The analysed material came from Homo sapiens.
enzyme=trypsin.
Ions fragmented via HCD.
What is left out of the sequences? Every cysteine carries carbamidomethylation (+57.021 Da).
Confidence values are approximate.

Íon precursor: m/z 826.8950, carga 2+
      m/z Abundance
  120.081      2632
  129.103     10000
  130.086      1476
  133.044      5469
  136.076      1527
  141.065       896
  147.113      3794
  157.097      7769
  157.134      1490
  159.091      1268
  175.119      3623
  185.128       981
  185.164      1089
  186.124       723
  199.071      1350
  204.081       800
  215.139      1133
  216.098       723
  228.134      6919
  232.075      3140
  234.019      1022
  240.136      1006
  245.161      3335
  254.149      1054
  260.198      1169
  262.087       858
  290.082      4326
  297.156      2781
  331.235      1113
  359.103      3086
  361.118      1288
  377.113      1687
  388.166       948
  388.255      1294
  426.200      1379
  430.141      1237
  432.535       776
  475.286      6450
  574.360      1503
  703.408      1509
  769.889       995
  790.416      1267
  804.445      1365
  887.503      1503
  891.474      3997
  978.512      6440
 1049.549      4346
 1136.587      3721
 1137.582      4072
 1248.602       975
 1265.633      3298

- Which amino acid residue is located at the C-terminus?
  Residue: lysine (K).

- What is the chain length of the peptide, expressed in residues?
  Length: 16 residues.

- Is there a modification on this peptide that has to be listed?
  Yes. On the peptide: carbamylation on the N-terminus.

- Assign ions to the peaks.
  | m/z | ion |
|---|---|
| 147.113 | y1 +K |
| 260.198 | y2 +L |
| 331.235 | y3 +A |
| 388.255 | y4 +G |
| 475.286 | y5 +S |
| 574.360 | y6 +V |
| 703.408 | y7 +E |
| 804.445 | y8 +T |
| 891.474 | y9 +S |
| 978.512 | y10 +S |
| 1049.549 | y11 +A |
| 1136.587 | y12 +S |
| 1265.633 | y13 +E |
| 157.097 | b1 +[Carbamyl]-L |
| 228.134 | b2 +A |
| 388.166 | b3 +C |
| 130.086 | y1-NH3 |
| 1248.602 | y13-NH3 |
| 129.103 | a1 |
| 157.134 | internal AL-CO |
| 185.128 | internal AL |
| 204.081 | internal AC-CO |
| 216.098 | internal SGA |
| 232.075 | internal AC |
| 262.087 | internal CE-CO |
| 290.082 | internal CE |
| 359.103 | internal CES-H2O |
| 361.118 | internal ACE |
| 377.113 | internal CES |
| 133.044 | imm C(cam) |
| 1137.582 | y12 isotope |

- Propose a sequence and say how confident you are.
  [Carbamyl]-LACESASSTEVSGALK
Confidence: 99%